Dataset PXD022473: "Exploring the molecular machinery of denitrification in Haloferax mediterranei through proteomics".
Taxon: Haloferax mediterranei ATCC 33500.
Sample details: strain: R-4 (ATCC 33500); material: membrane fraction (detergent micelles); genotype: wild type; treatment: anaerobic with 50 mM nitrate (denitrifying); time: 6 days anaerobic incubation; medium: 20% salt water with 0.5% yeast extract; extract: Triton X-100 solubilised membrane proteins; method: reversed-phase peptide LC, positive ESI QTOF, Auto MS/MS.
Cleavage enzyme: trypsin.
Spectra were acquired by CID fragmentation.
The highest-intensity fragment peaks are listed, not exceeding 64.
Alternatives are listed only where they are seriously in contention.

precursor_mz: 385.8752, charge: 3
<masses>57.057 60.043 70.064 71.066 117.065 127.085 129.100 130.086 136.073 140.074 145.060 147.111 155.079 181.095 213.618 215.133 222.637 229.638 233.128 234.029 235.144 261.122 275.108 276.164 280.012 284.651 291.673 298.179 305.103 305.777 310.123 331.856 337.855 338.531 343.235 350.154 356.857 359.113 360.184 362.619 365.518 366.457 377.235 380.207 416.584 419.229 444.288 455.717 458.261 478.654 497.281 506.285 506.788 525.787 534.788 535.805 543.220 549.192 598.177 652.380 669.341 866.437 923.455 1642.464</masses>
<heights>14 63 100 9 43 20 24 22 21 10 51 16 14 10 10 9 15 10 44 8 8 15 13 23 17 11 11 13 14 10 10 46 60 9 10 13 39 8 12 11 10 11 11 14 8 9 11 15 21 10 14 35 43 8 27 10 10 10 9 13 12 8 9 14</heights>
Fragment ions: y1 +K (147.111) | y3 +PV (343.235) | y4 +T (444.288) | y6 +AH (652.380) | y9++ +PYV (506.285) | y9+++ (337.855) | y10++ +G (534.788) | b2 +SG (145.060) | b9++ (455.717) | y1-NH3 (130.086) | y9-H2O++ (497.281) | y10-H2O++ (525.787) | a2 (117.065) | precursor-NH3+++ (380.207) | imm P (70.064) | imm P isotope (71.066) | y9++ isotope (506.788)
Peptide call: SGPYVAHTPVK - 99%
Modified residues: none | Monoisotopic mass: 1154.6084 Da | Mass error: -4.0 ppm | Explained intensity: 40% | Order taken from the database: P3-V5, A6-H7